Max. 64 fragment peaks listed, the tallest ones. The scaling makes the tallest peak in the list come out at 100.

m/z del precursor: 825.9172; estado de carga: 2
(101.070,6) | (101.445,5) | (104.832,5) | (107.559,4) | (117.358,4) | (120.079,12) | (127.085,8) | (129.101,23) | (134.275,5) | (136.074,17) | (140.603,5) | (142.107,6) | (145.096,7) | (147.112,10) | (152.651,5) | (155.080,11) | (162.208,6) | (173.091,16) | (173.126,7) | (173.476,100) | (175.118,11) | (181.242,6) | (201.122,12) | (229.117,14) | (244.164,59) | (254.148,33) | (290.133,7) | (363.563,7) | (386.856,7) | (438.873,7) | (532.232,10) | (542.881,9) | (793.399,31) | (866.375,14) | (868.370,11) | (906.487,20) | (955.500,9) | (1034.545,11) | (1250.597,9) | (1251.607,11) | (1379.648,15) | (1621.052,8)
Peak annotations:
- immonium Q, 101.070
- y1-H2O, 129.101
- immonium Y, 136.074
- a2, 145.096
- y1, 147.112
- b2-H2O, 155.080
- b2, 173.091
- y2, 244.164
- b3-H2O, 254.148
- y7, 793.399
- y8, 906.487
- y9, 1034.545
- y12, 1379.648
Best hit: ATVEDTQIGEYSIPK
Assignment confidence: 99%
Mods: none; Formula: C72H115N17O27; Calculated mass: 1649.8148 Da; Precursor mass error: +3.0 ppm; Intensity explained: 44%; Cleavages seen: 7 of 14; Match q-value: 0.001; Observed mass: 1649.820 Da; Order taken from the database: A1-T2, E4-T6, G9-I13

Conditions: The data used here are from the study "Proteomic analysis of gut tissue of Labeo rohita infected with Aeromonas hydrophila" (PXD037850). Source organism: Labeo rohita. Recorded for this sample: material: intestine tissue; treatment: vehicle (PBS injection); time: 48 hours post infection. The digesting enzyme was trypsin. Spectra from Orbitrap Fusion, fragmentation method HCD.